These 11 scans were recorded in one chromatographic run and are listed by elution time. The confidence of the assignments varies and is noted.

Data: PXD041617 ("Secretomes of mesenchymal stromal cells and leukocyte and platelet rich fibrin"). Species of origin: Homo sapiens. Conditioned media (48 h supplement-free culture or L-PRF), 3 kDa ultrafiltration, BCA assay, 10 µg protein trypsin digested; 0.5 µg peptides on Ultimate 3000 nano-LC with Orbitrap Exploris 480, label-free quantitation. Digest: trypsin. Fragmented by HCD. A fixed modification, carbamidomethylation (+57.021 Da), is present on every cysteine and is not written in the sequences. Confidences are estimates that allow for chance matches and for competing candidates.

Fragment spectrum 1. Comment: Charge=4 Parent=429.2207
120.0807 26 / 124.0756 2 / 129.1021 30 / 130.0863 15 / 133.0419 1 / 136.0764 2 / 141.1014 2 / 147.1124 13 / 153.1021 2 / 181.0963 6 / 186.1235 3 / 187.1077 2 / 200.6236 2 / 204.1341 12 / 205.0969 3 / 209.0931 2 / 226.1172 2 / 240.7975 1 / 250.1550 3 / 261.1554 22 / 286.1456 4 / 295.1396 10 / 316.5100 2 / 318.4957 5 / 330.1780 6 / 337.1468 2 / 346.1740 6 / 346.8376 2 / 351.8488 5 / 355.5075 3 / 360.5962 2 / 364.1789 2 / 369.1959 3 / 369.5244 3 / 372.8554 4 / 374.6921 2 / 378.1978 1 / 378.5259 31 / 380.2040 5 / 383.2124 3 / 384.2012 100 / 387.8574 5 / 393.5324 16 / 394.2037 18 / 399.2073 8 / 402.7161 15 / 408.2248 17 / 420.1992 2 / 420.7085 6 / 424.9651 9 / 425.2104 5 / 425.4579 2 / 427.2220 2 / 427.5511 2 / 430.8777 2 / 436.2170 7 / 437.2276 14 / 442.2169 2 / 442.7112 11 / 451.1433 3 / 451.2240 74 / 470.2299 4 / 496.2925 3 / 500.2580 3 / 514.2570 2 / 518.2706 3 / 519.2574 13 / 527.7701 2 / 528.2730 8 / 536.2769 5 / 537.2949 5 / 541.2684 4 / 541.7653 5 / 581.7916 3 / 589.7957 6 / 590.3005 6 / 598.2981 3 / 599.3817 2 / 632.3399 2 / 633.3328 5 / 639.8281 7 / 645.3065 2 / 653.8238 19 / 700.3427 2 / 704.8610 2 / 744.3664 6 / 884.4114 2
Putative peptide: RSRLCNNPT[Dehydrated]PQFGGK
Conf.: strong
Monoisotopic mass: 1712.8529 Da
Species: Homo sapiens
Ions assigned: imm F at 120.0807; y1-H2O+ at 129.1021; y1-NH3+ at 130.0863; imm C(cam) at 133.0419; y1+ at 147.1124; internal PT[Dehydrated]-CO at 153.1021; internal PT[Dehydrated] at 181.0963; y2-H2O+ at 186.1235; y2-NH3+ at 187.1077; b3++ at 200.6236; y2+ at 204.1341; internal FG at 205.0969; internal PQ at 226.1172; y3+ at 261.1554; internal NPT[Dehydrated] at 295.1396; b3-NH3+ at 383.2124; b10+++ at 393.5324; b6++ at 394.2037; y4+ at 408.2248; precursor-NH3++++ at 424.9651; b11+++ at 436.2170; b7-H2O++ at 442.2169; b7-NH3++ at 442.7112; b7++ at 451.2240; y5-NH3+ at 519.2574; y5+ at 536.2769; b9++ at 541.2684; b9++ M+1 at 541.7653; b10++ at 589.7957; b10++ M+1 at 590.3005; y6+ at 633.3328; b11-NH3++ at 645.3065; b11++ at 653.8238; b7-NH3+ at 884.4114

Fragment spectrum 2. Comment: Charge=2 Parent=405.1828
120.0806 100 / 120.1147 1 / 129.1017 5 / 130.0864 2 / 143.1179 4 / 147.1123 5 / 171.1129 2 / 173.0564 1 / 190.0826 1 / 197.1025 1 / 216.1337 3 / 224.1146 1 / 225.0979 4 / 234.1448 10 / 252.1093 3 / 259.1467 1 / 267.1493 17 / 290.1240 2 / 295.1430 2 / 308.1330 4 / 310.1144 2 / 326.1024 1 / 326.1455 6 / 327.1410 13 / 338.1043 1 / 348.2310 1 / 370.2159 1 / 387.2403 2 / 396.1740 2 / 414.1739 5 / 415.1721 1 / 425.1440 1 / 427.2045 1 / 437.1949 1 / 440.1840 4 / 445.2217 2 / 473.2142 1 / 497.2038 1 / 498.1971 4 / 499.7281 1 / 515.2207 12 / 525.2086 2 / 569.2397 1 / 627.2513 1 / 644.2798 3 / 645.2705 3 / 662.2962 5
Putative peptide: FFTSHNG
Conf.: very strong
Monoisotopic mass: 808.3504 Da
Species: Homo sapiens
Peptide ends: one end was not made by the enzyme
Ions assigned: imm F at 120.0806; y2-NH3+ at 173.0564; y2+ at 190.0826; internal SH-CO at 197.1025; internal HN-CO at 224.1146; internal SH at 225.0979; internal HN at 252.1093; a2+ at 267.1493; b2+ at 295.1430; internal TSH-H2O at 308.1330; y3-NH3+ at 310.1144; internal TSH at 326.1455; y3+ at 327.1410; precursor-H2O++ at 396.1740; y4+ at 414.1739; internal FTSH at 473.2142; y5-NH3+ at 498.1971; y5+ at 515.2207; y6-H2O+ at 644.2798; y6+ at 662.2962

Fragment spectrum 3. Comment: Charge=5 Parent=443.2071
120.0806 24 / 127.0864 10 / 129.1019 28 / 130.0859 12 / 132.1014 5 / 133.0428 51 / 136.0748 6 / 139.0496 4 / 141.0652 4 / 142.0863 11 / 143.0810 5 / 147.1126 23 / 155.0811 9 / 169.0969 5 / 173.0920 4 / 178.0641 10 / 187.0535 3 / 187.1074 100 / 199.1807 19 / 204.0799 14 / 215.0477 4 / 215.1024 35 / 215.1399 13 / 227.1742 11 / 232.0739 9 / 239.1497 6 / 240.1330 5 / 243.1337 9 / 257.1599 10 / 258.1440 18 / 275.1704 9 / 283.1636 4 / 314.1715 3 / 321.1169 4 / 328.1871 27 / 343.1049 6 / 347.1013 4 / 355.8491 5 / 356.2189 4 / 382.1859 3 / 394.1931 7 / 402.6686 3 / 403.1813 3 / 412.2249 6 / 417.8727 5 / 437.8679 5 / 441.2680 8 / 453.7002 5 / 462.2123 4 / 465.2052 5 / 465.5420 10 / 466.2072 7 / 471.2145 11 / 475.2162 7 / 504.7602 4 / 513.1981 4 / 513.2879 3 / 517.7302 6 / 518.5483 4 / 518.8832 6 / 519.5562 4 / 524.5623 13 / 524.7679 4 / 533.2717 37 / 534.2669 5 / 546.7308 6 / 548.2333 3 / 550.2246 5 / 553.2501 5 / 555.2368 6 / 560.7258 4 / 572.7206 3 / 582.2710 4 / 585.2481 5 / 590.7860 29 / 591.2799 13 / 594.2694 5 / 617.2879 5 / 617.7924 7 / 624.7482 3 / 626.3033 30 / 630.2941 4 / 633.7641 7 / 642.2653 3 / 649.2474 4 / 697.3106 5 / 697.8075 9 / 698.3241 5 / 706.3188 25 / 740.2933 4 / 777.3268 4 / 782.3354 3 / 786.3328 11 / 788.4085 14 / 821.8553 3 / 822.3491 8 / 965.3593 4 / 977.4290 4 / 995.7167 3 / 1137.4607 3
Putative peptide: DVLLEACCADGHRMATHQK
Conf.: very strong
Monoisotopic mass: 2210.9983 Da
Species: Homo sapiens
Peptide ends: one end was not made by the enzyme
Ions assigned: y1-H2O+ at 129.1019; y1-NH3+ at 130.0859; imm C(cam) at 133.0428; y1+ at 147.1126; internal AT-H2O at 155.0811; internal AT at 173.0920; a2+ at 187.1074; internal LL-CO at 199.1807; internal AC-CO at 204.0799; b2+ at 215.1024; internal LE-CO at 215.1399; internal LL at 227.1742; internal AC at 232.0739; internal LE at 243.1337; y2-H2O+ at 257.1599; y2-NH3+ at 258.1440; y2+ at 275.1704; internal LEA at 314.1715; b3+ at 328.1871; internal CAD at 347.1013; y9+++ at 355.8491; internal LLE at 356.2189; y10+++ at 394.1931; y3+ at 412.2249; y11+++ at 417.8727; b4+ at 441.2680; y12+++ at 471.2145; y8++ at 504.7602; y13+++ at 524.5623; y9++ at 533.2717; y14+++ at 548.2333; y10-NH3++ at 582.2710; y10++ at 590.7860; y11-NH3++ at 617.7924; y11++ at 626.3033; y12-H2O++ at 697.3106; y12-NH3++ at 697.8075; y6-NH3+ at 698.3241; y12++ at 706.3188; y13-H2O++ at 777.3268; y13++ at 786.3328; y14++ at 821.8553

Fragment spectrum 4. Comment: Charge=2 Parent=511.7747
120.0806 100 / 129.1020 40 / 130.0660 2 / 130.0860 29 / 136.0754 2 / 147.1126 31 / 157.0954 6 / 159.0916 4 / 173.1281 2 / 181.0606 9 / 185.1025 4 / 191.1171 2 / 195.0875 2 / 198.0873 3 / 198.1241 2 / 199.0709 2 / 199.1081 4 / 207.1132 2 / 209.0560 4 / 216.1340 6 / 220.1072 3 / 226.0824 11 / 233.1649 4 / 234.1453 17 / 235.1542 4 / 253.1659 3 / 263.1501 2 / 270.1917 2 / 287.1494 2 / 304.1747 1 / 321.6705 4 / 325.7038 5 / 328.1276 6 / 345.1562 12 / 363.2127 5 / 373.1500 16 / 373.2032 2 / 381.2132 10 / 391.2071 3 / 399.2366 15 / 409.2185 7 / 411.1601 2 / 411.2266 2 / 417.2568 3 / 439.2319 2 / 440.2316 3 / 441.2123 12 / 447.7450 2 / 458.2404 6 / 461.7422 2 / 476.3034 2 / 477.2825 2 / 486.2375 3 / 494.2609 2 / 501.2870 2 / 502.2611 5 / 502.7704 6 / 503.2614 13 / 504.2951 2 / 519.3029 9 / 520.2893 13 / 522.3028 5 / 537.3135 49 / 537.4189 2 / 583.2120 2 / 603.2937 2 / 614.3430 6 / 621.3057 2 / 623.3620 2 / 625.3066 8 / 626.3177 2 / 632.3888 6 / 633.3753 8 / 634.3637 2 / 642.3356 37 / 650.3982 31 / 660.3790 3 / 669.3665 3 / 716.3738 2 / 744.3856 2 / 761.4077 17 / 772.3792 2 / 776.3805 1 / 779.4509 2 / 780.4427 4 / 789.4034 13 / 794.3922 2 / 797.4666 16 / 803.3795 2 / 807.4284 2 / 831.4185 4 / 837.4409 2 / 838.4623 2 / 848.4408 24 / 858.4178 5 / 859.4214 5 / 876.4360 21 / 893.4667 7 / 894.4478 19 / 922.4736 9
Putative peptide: [Glu->pyro-Glu]-ENFIRFSK
Conf.: moderate
Ions assigned: imm F at 120.0806; y1-H2O+ at 129.1020; y1-NH3+ at 130.0860; y1+ at 147.1126; a2+ at 198.0873; b2-NH3+ at 209.0560; y2-H2O+ at 216.1340; b2+ at 226.0824; y2+ at 234.1453; internal IR at 270.1917; internal RF at 304.1747; b5++ at 321.6705; y5++ at 325.7038; a3+ at 345.1562; b3+ at 373.1500; y3+ at 381.2132; internal RFS at 391.2071; y6++ at 399.2366; y7-NH3++ at 447.7450; a4+ at 458.2404; b4+ at 486.2375; precursor-H2O++ at 502.7704; precursor-NH3++ at 503.2614; internal IRFS at 504.2951; y4-H2O+ at 519.3029; y4-NH3+ at 520.2893; y4+ at 537.3135; a5+ at 614.3430; b5-NH3+ at 625.3066; y5-H2O+ at 632.3888; y5-NH3+ at 633.3753; b5+ at 642.3356; y5+ at 650.3982; a6+ at 761.4077; b6-NH3+ at 772.3792; y6-H2O+ at 779.4509; y6-NH3+ at 780.4427; b6+ at 789.4034; y6+ at 797.4666; a7+ at 848.4408; b7-H2O+ at 858.4178; b7-H2O+ M+1 at 859.4214; b7+ at 876.4360

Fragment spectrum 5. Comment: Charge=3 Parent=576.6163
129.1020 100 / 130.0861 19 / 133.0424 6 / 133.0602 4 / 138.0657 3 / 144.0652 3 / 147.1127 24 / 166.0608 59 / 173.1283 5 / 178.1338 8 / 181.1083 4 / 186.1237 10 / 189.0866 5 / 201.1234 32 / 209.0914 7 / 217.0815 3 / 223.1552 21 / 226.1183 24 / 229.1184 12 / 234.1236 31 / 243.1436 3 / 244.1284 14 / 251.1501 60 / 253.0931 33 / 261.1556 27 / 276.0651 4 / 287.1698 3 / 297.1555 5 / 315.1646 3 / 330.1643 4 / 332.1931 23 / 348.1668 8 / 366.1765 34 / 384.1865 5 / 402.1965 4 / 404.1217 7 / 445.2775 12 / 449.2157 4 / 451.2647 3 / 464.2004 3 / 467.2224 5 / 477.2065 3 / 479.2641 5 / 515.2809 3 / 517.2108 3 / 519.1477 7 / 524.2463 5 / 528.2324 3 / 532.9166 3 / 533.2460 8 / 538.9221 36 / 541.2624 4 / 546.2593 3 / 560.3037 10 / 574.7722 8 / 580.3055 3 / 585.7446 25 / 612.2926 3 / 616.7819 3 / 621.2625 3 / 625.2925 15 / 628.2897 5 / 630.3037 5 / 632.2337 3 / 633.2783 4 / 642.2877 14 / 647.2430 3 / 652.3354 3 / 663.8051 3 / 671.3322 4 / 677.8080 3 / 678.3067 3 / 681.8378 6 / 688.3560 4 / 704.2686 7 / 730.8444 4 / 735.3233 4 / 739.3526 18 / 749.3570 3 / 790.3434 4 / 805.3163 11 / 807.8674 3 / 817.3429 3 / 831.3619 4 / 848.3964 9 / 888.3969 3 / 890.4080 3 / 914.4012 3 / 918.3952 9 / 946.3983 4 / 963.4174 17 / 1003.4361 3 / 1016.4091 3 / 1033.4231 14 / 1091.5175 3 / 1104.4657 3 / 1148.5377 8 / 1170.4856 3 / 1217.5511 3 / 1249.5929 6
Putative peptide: IHDITGKDCQDIANK
Conf.: very strong
Monoisotopic mass: 1726.8308 Da
Species: Homo sapiens
Peptide ends: one end was not made by the enzyme
Ions assigned: y1-H2O+ at 129.1020; y1-NH3+ at 130.0861; imm C(cam) at 133.0424; y1+ at 147.1127; a2+ at 223.1552; y2-H2O+ at 243.1436; y2-NH3+ at 244.1284; b2+ at 251.1501; y2+ at 261.1556; internal TGK at 287.1698; y3-NH3+ at 315.1646; internal DIT at 330.1643; y3+ at 332.1931; b3-H2O+ at 348.1668; b3+ at 366.1765; internal TGKD at 402.1965; internal DCQ at 404.1217; y4+ at 445.2775; a4+ at 451.2647; internal HDIT at 467.2224; b4+ at 479.2641; internal CQDI at 517.2108; internal DCQD at 519.1477; y14+++ at 538.9221; y9++ at 546.2593; y5+ at 560.3037; y10++ at 574.7722; b5+ at 580.3055; y11-NH3++ at 616.7819; y11++ at 625.2925; b11-H2O++ at 633.2783; b11++ at 642.2877; y6-NH3+ at 671.3322; y12++ at 681.8378; y6+ at 688.3560; y13-NH3++ at 730.8444; y13++ at 739.3526; y7-NH3+ at 831.3619; y7+ at 848.3964; y8-NH3+ at 946.3983; y8+ at 963.4174; y9+ at 1091.5175; y10+ at 1148.5377; y11+ at 1249.5929

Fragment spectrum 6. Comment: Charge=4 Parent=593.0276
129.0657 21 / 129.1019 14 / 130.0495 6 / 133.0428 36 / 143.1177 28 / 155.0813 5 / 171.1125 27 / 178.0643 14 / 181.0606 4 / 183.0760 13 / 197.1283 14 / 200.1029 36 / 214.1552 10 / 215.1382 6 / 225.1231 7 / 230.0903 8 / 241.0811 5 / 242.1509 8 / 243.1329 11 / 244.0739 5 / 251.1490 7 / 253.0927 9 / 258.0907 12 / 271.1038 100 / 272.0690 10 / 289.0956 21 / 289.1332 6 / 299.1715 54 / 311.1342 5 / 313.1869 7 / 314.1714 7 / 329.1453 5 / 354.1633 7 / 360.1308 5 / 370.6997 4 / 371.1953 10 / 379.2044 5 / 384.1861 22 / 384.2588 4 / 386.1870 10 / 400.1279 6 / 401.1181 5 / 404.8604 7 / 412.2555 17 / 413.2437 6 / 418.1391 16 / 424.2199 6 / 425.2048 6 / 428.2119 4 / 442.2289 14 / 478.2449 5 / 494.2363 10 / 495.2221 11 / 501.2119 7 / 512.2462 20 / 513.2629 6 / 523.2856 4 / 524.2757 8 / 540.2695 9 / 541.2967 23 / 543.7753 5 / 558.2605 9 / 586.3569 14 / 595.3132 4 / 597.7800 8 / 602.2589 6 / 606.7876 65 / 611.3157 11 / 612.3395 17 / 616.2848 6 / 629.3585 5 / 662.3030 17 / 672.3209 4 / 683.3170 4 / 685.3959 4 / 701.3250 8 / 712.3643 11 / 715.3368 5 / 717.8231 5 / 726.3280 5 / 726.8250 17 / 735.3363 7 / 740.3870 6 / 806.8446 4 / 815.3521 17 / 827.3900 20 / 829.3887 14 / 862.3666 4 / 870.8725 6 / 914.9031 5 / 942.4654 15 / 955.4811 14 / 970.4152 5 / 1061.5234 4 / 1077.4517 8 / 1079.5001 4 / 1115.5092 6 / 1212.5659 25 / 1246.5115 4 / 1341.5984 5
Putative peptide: VAQLEAQCQEPCKDTVQIHD
Conf.: very strong
Monoisotopic mass: 2368.0787 Da
Species: Homo sapiens
Peptide ends: one end was not made by the enzyme
Ions assigned: imm C(cam) at 133.0428; a2+ at 143.1177; b2+ at 171.1125; internal AQ at 200.1029; internal QL-CO at 214.1552; internal LE-CO at 215.1382; internal LE-H2O at 225.1231; internal QL at 242.1509; internal LE at 243.1329; internal IH at 251.1490; y2-H2O+ at 253.0927; internal PC at 258.0907; y2+ at 271.1038; internal QC at 289.0956; internal CK at 289.1332; b3+ at 299.1715; internal EAQ-H2O at 311.1342; internal AQL at 313.1869; internal LEA at 314.1714; internal EAQ at 329.1453; internal AQC at 360.1308; y3+ at 384.1861; a4+ at 384.2588; internal PCK at 386.1870; internal CQE-H2O at 400.1279; y10+++ at 404.8604; b4+ at 412.2555; internal CQE at 418.1391; internal AQLE at 442.2289; y8++ at 478.2449; y4-H2O+ at 494.2363; y4-NH3+ at 495.2221; internal PCKD at 501.2119; y4+ at 512.2462; b5-H2O+ at 523.2856; b5-NH3+ at 524.2757; b5+ at 541.2967; y9++ at 558.2605; b6-NH3+ at 595.3132; y10-H2O++ at 597.7800; internal PCKDT at 602.2589; y10++ at 606.7876; y5+ at 611.3157; b6+ at 612.3395; y11-H2O++ at 662.3030; internal PCKDTV at 701.3250; y6+ at 712.3643; y12-H2O++ at 726.3280; y12-NH3++ at 726.8250; y12++ at 735.3363; b7+ at 740.3870; y13-NH3++ at 806.8446; y13++ at 815.3521; y7+ at 827.3900; y15++ at 914.9031; y8+ at 955.4811; y16-H2O++ at 970.4152; y9+ at 1115.5092; y10+ at 1212.5659; y11+ at 1341.5984

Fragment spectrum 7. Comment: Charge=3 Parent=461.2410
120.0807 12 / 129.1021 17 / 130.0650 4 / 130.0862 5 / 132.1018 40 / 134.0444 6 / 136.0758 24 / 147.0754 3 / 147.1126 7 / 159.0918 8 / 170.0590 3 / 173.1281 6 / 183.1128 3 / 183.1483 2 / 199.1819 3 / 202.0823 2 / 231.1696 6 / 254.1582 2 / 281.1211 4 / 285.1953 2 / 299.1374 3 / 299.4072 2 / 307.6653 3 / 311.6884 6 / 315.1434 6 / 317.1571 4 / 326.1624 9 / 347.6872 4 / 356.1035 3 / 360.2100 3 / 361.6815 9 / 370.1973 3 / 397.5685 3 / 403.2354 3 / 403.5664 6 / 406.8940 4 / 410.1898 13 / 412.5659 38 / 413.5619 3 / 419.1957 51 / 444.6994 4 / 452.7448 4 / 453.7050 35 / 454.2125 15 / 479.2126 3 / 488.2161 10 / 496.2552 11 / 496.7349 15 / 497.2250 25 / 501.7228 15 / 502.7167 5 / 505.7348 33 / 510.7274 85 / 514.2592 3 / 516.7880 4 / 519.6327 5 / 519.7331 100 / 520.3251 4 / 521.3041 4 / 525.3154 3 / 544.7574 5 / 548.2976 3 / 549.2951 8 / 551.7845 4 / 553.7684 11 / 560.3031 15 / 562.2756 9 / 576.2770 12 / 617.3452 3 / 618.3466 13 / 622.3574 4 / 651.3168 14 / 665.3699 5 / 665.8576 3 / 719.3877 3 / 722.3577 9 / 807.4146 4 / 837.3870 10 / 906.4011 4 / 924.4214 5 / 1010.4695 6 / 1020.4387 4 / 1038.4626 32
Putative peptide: ELRDHADSNIVI
Conf.: very strong
Monoisotopic mass: 1380.6997 Da
Peptide ends: one end was not made by the enzyme
Ions assigned: y1+ at 132.1018; internal SN at 202.0823; y2+ at 231.1696; b5-H2O++ at 317.1571; b5++ at 326.1624; b6++ at 361.6815; b7-H2O++ at 410.1898; b7++ at 419.1957; b8-H2O++ at 453.7050; b4-H2O+ at 496.2552; b9-H2O++ at 510.7274; b4+ at 514.2592; b9++ at 519.7331; b10++ at 576.2770; b5+ at 651.3168; b6+ at 722.3577; b7+ at 837.3870; b8-H2O+ at 906.4011; b8+ at 924.4214; a9+ at 1010.4695; b9-H2O+ at 1020.4387; b9+ at 1038.4626

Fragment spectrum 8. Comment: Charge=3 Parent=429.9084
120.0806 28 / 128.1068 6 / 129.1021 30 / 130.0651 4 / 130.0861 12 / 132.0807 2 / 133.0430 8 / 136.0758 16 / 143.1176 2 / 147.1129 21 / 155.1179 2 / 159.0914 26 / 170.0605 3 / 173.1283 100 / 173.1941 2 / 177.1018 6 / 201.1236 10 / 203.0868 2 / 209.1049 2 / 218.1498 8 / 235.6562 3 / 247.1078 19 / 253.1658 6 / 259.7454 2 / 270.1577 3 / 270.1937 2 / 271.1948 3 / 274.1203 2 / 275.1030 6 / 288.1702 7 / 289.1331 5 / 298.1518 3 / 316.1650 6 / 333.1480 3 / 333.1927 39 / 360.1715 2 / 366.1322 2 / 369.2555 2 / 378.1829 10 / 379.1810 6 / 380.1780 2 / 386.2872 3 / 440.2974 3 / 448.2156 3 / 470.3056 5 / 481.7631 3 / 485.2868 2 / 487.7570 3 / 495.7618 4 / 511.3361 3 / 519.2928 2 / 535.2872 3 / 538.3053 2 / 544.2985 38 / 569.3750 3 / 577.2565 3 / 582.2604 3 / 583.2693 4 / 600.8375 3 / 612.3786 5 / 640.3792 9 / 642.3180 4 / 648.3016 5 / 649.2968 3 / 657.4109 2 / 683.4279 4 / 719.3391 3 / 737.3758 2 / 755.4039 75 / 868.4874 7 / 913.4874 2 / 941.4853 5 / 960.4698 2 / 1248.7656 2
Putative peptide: SILRVAAEDWK
Conf.: very strong
Monoisotopic mass: 1286.6983 Da
Peptide ends: one end was not made by the enzyme
Ions assigned: y1-H2O+ at 129.1021; y1-NH3+ at 130.0861; y1+ at 147.1129; imm W at 159.0914; a2+ at 173.1283; b2+ at 201.1236; b4++ at 235.6562; internal LR at 270.1937; y4++ at 289.1331; y2-NH3+ at 316.1650; y2+ at 333.1927; y6++ at 360.1715; internal LRVA at 440.2974; y3+ at 448.2156; b4+ at 470.3056; y8++ at 487.7570; y9-H2O++ at 535.2872; y9++ at 544.2985; b5+ at 569.3750; y4+ at 577.2565; y10++ at 600.8375; y5+ at 648.3016; y6+ at 719.3391

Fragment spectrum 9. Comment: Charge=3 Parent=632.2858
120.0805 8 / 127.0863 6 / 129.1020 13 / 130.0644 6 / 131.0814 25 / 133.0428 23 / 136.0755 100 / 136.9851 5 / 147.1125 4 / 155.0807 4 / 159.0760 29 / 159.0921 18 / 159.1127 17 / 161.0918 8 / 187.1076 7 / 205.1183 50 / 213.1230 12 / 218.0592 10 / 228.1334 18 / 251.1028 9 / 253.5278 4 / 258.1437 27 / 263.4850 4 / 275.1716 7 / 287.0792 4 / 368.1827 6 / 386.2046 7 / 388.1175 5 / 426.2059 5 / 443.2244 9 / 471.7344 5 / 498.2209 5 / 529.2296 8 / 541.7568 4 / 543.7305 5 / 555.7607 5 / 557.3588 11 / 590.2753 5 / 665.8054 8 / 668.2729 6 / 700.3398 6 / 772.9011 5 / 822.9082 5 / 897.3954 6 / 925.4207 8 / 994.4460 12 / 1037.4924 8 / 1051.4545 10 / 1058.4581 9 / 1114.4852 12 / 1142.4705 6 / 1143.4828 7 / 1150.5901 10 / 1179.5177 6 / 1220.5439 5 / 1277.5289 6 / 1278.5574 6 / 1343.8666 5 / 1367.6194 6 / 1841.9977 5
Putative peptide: SAVQGPPERDLCGCYSV
Conf.: very strong
Monoisotopic mass: 1893.8349 Da
Peptide ends: one end was not made by the enzyme
Ions assigned: internal GP-CO at 127.0863; a2+ at 131.0814; imm C(cam) at 133.0428; imm Y at 136.0755; internal GP at 155.0807; b2+ at 159.0760; y2-H2O+ at 187.1076; y2+ at 205.1183; internal CG at 218.0592; internal VQ at 228.1334; internal YS at 251.1028; b3+ at 258.1437; y3+ at 368.1827; b4+ at 386.2046; b5-NH3+ at 426.2059; b5+ at 443.2244; b10+ at 1037.4924; b11+ at 1150.5901; b13+ at 1367.6194

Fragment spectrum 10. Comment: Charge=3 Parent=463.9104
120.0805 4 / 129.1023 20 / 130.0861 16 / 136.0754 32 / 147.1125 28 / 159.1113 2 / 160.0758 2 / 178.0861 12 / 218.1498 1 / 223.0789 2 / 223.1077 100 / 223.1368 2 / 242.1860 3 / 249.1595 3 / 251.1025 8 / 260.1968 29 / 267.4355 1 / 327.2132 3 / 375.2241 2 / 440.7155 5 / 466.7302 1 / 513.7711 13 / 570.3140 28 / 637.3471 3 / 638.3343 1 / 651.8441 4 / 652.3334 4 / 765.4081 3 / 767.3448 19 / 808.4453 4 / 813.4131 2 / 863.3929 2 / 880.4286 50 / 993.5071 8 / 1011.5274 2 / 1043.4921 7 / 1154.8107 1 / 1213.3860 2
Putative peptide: SYLGRFYQDLK
Conf.: very strong
Monoisotopic mass: 1388.7089 Da
Species: Homo sapiens
Peptide ends: one end was not made by the enzyme
Ions assigned: imm F at 120.0805; y1-H2O+ at 129.1023; y1-NH3+ at 130.0861; imm Y at 136.0754; y1+ at 147.1125; a2+ at 223.1077; y2-H2O+ at 242.1860; b2+ at 251.1025; y2+ at 260.1968; internal LGR at 327.2132; y3+ at 375.2241; y8++ at 513.7711; y9++ at 570.3140; y10++ at 651.8441; y6+ at 813.4131

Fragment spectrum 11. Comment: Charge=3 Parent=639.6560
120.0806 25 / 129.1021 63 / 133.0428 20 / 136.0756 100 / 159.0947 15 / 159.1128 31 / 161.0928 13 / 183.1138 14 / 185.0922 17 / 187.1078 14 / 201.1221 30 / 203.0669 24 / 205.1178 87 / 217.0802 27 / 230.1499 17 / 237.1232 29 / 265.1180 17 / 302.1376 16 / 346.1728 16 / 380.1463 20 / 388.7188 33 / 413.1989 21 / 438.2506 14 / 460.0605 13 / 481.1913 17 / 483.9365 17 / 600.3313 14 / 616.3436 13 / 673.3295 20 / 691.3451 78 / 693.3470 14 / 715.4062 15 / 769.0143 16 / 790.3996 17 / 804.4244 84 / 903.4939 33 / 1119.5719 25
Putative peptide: STKLTCLVTDLTTYDSV
Conf.: strong
Monoisotopic mass: 1915.9449 Da
Peptide ends: one end was not made by the enzyme
Ions assigned: imm C(cam) at 133.0428; imm Y at 136.0756; b3++ at 159.0947; a2+ at 161.0928; internal VT-H2O at 183.1138; y2-H2O+ at 187.1078; internal VT at 201.1221; internal DS at 203.0669; y2+ at 205.1178; internal TD at 217.0802; internal TK at 230.1499; internal TY-CO at 237.1232; internal TY at 265.1180; y3-H2O+ at 302.1376; b6++ at 346.1728; internal TYD at 380.1463; internal TTYD at 481.1913; b6-H2O+ at 673.3295; b6+ at 691.3451; b14-H2O++ at 790.3996; b7+ at 804.4244; b8+ at 903.4939; b10+ at 1119.5719